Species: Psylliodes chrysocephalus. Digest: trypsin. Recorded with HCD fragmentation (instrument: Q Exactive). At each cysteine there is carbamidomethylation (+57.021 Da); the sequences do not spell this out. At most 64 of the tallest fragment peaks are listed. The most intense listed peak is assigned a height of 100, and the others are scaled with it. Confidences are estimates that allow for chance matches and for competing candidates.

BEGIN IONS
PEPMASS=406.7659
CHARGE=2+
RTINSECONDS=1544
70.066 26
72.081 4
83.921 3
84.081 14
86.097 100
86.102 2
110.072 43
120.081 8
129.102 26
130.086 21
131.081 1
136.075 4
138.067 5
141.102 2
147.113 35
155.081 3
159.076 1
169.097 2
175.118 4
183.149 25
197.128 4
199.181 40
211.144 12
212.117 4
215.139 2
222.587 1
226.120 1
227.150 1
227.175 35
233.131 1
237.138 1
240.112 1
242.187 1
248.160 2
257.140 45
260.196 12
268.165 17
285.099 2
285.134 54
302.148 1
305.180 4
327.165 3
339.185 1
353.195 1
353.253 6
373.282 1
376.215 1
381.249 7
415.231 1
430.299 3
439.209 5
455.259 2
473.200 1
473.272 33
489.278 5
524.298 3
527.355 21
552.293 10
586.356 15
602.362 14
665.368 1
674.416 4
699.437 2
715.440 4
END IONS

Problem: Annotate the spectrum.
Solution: 70.07: P immonium, 84.08: K-NH3 immonium, 86.10: L/I immonium, 129.10: y1-H2O, 130.09: y1-NH3, 131.08: internal GT-CO, 141.10: internal PA-CO, 147.11: y1, 159.08: internal GT, 169.10: internal PA, 183.15: internal IP-CO, 199.18: a2, 211.14: internal IP, 226.12: internal PAG, 227.18: b2, 237.14: y5^2+, 248.16: y2, 305.18: y3, 327.17: internal PAGT, 376.22: y4, 455.26: y5-H2O, 473.27: y5, 586.36: y6, 699.44: y7

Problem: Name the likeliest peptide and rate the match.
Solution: ILIPAGTK 99%
Likely co-fragmented peptide: HFPGLLK, charge 2, m/z 406.24; its peaks: 260.20: y2, 285.13: b2, 373.28: y3, 430.30: y4, 439.21: b4, 527.36: y5, 552.29: b5